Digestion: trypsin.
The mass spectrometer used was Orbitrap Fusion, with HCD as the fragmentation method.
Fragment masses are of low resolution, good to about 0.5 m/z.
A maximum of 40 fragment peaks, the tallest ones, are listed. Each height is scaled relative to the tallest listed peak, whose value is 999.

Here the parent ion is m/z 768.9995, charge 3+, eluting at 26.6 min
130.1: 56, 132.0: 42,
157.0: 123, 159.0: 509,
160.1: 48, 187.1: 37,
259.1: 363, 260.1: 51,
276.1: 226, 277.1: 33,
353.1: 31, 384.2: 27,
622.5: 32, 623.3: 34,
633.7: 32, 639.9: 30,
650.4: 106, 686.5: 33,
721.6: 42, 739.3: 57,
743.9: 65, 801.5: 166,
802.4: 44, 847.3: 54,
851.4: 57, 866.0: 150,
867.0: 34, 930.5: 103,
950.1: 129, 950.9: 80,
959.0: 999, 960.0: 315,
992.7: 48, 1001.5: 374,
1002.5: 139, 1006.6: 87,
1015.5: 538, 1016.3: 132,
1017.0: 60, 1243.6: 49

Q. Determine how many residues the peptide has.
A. Its length is 20 residues.

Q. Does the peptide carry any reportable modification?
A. The answer is no.

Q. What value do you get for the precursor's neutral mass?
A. That works out to 2303.977 Da: (m/z − 1.00728) × 3.

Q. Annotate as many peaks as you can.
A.
- 276.1: y2
- 353.1: b3
- 847.3: b7
- 1243.6: b11
- 686.5: b12 2+
- 743.9: b13 2+
- 801.5: b14 2+
- 866.0: b15 2+
- 930.5: b16 2+
- 959.0: b17 2+
- 1015.5: b18 2+
- 950.1: b17-H2O 2+
- 1006.6: b18-H2O 2+
- 159.0: W immonium

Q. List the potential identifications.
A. SQHSNHRPSPDQDDEEGIWA
Conf.: 0.99
Also possible: none